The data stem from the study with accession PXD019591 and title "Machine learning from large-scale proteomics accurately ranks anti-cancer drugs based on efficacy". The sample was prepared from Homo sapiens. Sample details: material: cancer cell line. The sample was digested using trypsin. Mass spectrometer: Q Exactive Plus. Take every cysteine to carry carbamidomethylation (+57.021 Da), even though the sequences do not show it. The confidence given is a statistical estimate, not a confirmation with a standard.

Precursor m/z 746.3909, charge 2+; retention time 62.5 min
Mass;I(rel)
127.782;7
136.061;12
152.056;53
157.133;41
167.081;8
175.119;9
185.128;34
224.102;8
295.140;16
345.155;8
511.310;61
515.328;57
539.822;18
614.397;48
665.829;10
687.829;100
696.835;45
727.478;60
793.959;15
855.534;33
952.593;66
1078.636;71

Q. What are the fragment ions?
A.
- 175.119: y1 +R
- 515.328: y5
- 614.397: y6 +V
- 727.478: y7 +L
- 855.534: y8 +Q
- 952.593: y9 +P
- 185.128: b2 +AL
- 511.310: y10-98^2
- 1078.636: y11-98
- 539.822: y11-98^2
- 157.133: a2

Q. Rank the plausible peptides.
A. ALMGS(ph)PQLVAAVVR (0.99)